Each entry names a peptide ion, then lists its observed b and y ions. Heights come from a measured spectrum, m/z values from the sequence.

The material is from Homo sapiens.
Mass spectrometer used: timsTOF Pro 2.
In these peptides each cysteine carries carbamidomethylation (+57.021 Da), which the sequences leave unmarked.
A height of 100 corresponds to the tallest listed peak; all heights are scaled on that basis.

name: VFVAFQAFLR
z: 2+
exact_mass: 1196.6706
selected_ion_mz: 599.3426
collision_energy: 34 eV
peaks:
  346.213: 31  # b3
  417.250: 30  # b4
  506.309: 23  # y4
  634.367: 19  # y5
  781.436: 84  # y6
  852.473: 100  # y7
  951.541: 71  # y8

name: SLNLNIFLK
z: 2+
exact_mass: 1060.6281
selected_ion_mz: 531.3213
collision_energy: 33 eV
peaks:
  260.197: 22  # y2
  315.166: 13  # b3
  407.265: 35  # y3
  428.250: 9  # b4
  520.349: 15  # y4
  542.293: 9  # b5
  634.392: 12  # y5
  655.377: 6  # b6
  747.476: 43  # y6
  802.446: 11  # b7
  861.519: 100  # y7
  974.603: 3  # y8

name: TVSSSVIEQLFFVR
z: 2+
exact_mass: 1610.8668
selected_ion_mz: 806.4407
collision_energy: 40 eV
peaks:
  375.187: 27  # b4
  421.256: 69  # y3
  462.219: 38  # b5
  561.288: 55  # b6
  568.324: 52  # y4
  674.372: 52  # b7
  681.408: 40  # y5
  803.415: 100  # b8
  809.467: 73  # y6
  931.473: 17  # b9
  938.509: 77  # y7
  1044.557: 12  # b10
  1051.594: 38  # y8
  1150.662: 26  # y9
  1237.694: 40  # y10
  1324.726: 37  # y11
  1411.758: 57  # y12

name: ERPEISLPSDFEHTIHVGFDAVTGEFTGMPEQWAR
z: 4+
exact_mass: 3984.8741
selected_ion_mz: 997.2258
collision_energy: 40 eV
peaks:
  393.698: 59  # y6²⁺
  432.235: 51  # y3
  459.219: 45  # y7²⁺
  538.253: 42  # y9²⁺
  611.787: 65  # y10²⁺
  636.317: 52  # b11²⁺
  676.309: 50  # y11²⁺
  689.337: 27  # y5
  704.819: 54  # y12²⁺
  755.343: 52  # y13²⁺
  786.389: 100  # y6
  840.396: 53  # y15²⁺
  917.430: 56  # y7
  944.963: 40  # b16²⁺
  971.444: 47  # y17²⁺
  974.451: 39  # y8
  994.497: 43  # b17²⁺
  999.954: 27  # y18²⁺
  1075.499: 31  # y9
  1096.542: 5  # b19²⁺
  1118.018: 50  # y20²⁺
  1189.574: 27  # b21²⁺
  1222.567: 35  # y10
  1289.632: 32  # b23²⁺
  1351.610: 28  # y11
  1509.679: 30  # y13

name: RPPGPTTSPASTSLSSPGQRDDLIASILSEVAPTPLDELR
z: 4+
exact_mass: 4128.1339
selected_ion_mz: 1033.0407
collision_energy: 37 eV
peaks:
  470.759: 57  # y8²⁺
  532.273: 46  # y4
  742.409: 49  # y6
  843.457: 56  # y7
  891.468: 67  # b9
  912.509: 48  # y17²⁺
  940.510: 57  # y8
  1011.547: 100  # y9
  1049.537: 67  # b11
  1110.615: 29  # y10
  1153.572: 44  # b23²⁺
  1239.658: 6  # y11
  1245.633: 58  # b25²⁺
  1289.149: 38  # b26²⁺
  1345.691: 76  # b27²⁺
  1510.270: 37  # b30²⁺

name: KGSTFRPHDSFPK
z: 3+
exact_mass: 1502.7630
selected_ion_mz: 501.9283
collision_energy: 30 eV
peaks:
  244.166: 41  # y2
  391.234: 51  # y3
  456.246: 100  # b8²⁺
  478.266: 41  # y4
  513.759: 49  # b9²⁺
  557.275: 86  # b10²⁺
  565.791: 86  # y9²⁺
  593.293: 96  # y5
  616.315: 86  # y10²⁺
  630.810: 75  # b11²⁺
  659.831: 82  # y11²⁺
  679.336: 78  # b12²⁺
  688.341: 69  # y12²⁺
  730.352: 64  # y6
  827.405: 31  # y7
  911.485: 74  # b8

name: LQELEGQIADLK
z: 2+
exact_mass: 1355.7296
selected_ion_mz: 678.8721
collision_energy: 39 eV
peaks:
  371.193: 57  # b3
  613.319: 100  # b5
  670.341: 57  # b6
  687.404: 25  # y6
  744.425: 25  # y7
  873.468: 43  # y8
  986.552: 74  # y9
  1115.594: 84  # y10

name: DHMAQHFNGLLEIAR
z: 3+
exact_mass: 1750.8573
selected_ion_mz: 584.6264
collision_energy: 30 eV
peaks:
  253.093: 98  # b2
  455.171: 56  # b4
  491.203: 68  # b8²⁺
  576.256: 77  # b10²⁺
  601.367: 89  # y5
  750.393: 100  # y13²⁺
  771.472: 66  # y7
  885.515: 57  # y8

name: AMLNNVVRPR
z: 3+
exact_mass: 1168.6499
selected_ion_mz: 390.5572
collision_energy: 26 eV
peaks:
  427.751: 100  # y7²⁺
  484.293: 82  # y8²⁺
  549.814: 84  # y9²⁺
  626.410: 49  # y5
  854.495: 42  # y7

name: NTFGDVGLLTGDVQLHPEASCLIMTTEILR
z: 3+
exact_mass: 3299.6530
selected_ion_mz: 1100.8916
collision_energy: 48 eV
peaks:
  420.188: 100  # b4
  535.215: 90  # b5
  634.283: 63  # b6
  691.305: 71  # b7
  804.389: 70  # b8
  817.418: 93  # y14²⁺
  917.473: 66  # b9
  976.550: 39  # y8
  1018.520: 37  # b10
  1142.077: 88  # y20²⁺
  1190.569: 35  # b12
  1192.601: 93  # y21²⁺
  1249.143: 46  # y22²⁺
  1249.664: 28  # y10
  1334.196: 21  # y24²⁺
  1336.696: 30  # y11
  1383.730: 37  # y25²⁺
  1469.754: 49  # y27²⁺
  1530.780: 18  # b15
  1633.829: 8  # y14

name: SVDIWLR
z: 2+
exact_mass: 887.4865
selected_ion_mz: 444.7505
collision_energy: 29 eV
peaks:
  302.135: 34  # b3
  474.282: 17  # y3
  587.366: 45  # y4
  702.393: 100  # y5
  801.462: 19  # y6

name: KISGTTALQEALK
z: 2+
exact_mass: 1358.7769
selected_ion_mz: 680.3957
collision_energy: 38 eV
peaks:
  260.197: 100  # y2
  331.234: 70  # y3
  772.456: 100  # y7
  1031.573: 89  # y10
  1118.605: 42  # y11
  1213.679: 45  # b12

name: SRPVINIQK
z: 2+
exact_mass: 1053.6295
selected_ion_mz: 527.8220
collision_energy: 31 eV
peaks:
  275.171: 100  # y2
  440.262: 70  # b4
  502.298: 55  # y4
  667.389: 42  # b6
  780.473: 62  # b7
  811.504: 48  # y7
  908.531: 44  # b8

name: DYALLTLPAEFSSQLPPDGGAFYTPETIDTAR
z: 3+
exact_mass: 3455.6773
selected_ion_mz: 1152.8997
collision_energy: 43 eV
peaks:
  463.219: 75  # b4
  677.350: 100  # b6
  902.458: 59  # y8
  904.429: 86  # y17²⁺
  1003.505: 25  # y9
  1234.635: 40  # b11
  1321.667: 63  # b12
  1334.132: 62  # y25²⁺